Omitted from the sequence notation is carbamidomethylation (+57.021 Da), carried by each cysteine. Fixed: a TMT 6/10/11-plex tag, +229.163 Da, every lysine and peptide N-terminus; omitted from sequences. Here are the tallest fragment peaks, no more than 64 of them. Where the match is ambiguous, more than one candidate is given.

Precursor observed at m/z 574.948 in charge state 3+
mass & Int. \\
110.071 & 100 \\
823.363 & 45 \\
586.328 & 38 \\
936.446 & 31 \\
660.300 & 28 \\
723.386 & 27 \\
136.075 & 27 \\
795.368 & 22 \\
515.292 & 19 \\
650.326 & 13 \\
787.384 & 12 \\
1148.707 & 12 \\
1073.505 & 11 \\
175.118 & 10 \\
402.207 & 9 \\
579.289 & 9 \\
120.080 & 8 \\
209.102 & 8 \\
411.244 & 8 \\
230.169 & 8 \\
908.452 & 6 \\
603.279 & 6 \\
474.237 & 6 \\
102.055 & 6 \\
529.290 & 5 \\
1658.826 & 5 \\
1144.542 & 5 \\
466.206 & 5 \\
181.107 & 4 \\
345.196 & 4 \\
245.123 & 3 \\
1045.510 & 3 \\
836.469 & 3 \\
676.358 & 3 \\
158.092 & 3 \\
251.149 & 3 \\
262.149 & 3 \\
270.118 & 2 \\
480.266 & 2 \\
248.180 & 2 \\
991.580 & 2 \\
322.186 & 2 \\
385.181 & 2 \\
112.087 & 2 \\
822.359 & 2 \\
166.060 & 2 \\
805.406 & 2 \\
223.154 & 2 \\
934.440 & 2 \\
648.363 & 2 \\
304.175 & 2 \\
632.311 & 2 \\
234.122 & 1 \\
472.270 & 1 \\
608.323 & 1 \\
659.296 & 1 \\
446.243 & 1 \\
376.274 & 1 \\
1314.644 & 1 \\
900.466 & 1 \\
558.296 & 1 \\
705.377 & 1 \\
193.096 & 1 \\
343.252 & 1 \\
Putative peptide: DEEGYLHALGM(ox)SR
Conf.: 99%
Modifications: oxidation on M11
Cleavages seen: 12 of 12
Protein's organism: Nematostella vectensis
Measured neutral mass: 1721.822 Da
Order not shown by the fragments: none
Matched peaks:
| m/z | ion |
|---|---|
| 175.118 | y1 +R |
| 262.149 | y2 +S |
| 466.206 | y4 +GM(ox) |
| 579.289 | y5 +L |
| 650.326 | y6 +A |
| 787.384 | y7 +H |
| 900.466 | y8 +L |
| 345.196 | b1 +D |
| 474.237 | b2 +E |
| 603.279 | b3 +E |
| 660.300 | b4 +G |
| 823.363 | b5 +Y |
| 936.446 | b6 +L |
| 1073.505 | b7 +H |
| 1144.542 | b8 +A |
| 1314.644 | b10 +LG |
| 158.092 | y1-NH3 |
| 245.123 | y2-NH3 |
| 402.207 | y4-CH4SO |
| 515.292 | y5-CH4SO |
| 586.328 | y6-CH4SO |
| 632.311 | y6-H2O |
| 723.386 | y7-CH4SO |
| 836.469 | y8-CH4SO |
| 1045.510 | y9-H2O |
| 446.243 | a2 |
| 795.368 | a5 |
| 908.452 | a6 |
| 181.107 | internal HA-CO |
| 209.102 | internal HA |
| 223.154 | internal LH-CO |
| 251.149 | internal LH |
| 322.186 | internal LHA |
| 102.055 | Imm-E |
| 110.071 | Imm-H |
| 112.087 | Imm-R-NH3 |
| 136.075 | Imm-Y |
| 230.169 | tag ion |

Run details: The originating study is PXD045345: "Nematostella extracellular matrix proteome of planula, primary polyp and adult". In terms of species, the sample is from Nematostella vectensis. Sample details: material: decellularized mesoglea (extracellular matrix). Digested with trypsin. MS instrument: Q Exactive.